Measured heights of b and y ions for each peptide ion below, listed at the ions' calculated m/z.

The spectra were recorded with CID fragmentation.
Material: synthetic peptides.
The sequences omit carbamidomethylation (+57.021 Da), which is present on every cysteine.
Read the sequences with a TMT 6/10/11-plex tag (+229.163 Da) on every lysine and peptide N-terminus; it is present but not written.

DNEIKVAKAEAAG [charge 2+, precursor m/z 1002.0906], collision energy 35
345.197 30 b1
459.240 20 b2
588.283 80 b3
614.869 40 b7++
651.911 20 y9++
701.367 60 b4
708.453 80 y10++
772.974 20 y11++
775.451 90 y6
793.498 440 b8++
829.016 360 b9++
829.996 719 y12++
846.488 150 y7
893.538 999 b10++
929.056 729 b11++
945.557 100 y8
964.575 549 b12++
1058.625 140 b5
1157.693 90 b6
1228.730 80 b7
1302.815 70 y9
1415.899 50 y10
1544.941 10 y11
1658.984 30 y12

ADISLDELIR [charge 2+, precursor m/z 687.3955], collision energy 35
288.203 10 y2
301.207 70 b1
401.287 190 y3
416.234 549 b2
529.318 140 b3
530.330 999 y4
616.350 100 b4
645.357 40 y5
729.434 100 b5
758.441 30 y6
844.461 959 b6
845.473 390 y7
958.557 470 y8
973.504 320 b7
1073.584 110 y9
1086.588 220 b8
1199.672 130 b9

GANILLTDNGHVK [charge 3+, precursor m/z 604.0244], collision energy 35
287.192 40 b1
306.705 320 y3++
335.216 100 y4++
358.229 10 b2
376.276 999 y1
392.237 480 y5++
449.751 220 y6++
472.272 110 b3
475.344 829 y2
500.275 220 y7++
556.817 90 y8++
585.356 450 b4
612.403 150 y3
613.359 40 y9++
668.365 589 b11++
669.424 270 y4
698.440 440 b5
717.899 320 b12++
726.922 30 y11++
762.441 30 y12++
783.467 210 y5
811.524 340 b6
898.494 110 y6
912.572 150 b7
999.542 110 y7
1027.599 360 b8
1112.626 30 y8
1141.641 50 b9
1198.663 130 b10

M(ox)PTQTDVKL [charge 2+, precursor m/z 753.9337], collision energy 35
377.206 260 b1
489.360 110 y2
565.835 50 y8++
575.306 10 b3
588.428 849 y3
688.386 240 b8++
703.365 110 b4
804.412 110 b5
919.439 420 b6
932.561 60 y6
1018.508 40 b7
1033.609 30 y7
1130.662 999 y8

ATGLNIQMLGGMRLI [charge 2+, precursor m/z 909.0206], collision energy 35
301.207 98 b1
401.287 16 y3
402.255 65 b2
445.751 82 y8++
459.276 115 b3
509.780 49 y9++
532.328 65 y4
566.323 33 y10++
572.361 164 b4
589.349 65 y5
623.344 934 y11++
646.370 229 y6
679.886 197 y12++
686.403 377 b5
708.397 197 y13++
759.455 360 y7
786.931 540 b13++
799.488 246 b6
843.473 999 b14++
890.495 966 y8
927.546 197 b7
1018.554 164 y9
1058.587 164 b8
1131.638 115 y10
1171.671 147 b9
1228.692 147 b10
1245.681 262 y11
1358.765 65 y12
1415.786 98 y13
1416.754 65 b12
1516.834 180 y14

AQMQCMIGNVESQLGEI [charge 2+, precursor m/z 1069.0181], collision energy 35
301.207 50 b1
318.166 50 y3
429.266 160 b2
431.250 50 y4
559.309 20 y5
560.306 709 b3
646.341 120 y6
688.365 110 b4
775.383 180 y7
848.396 60 b5
874.452 989 y8
988.495 999 y9
1045.516 629 y10
1092.520 100 b7
1149.542 559 b8
1158.600 40 y11
1263.585 420 b9
1289.641 110 y12
1362.653 30 b10
1449.671 240 y13
1491.696 30 b11
1577.730 819 y14
1578.728 230 b12
1708.770 150 y15
1819.870 559 b14
1836.829 80 y16
1876.892 100 b15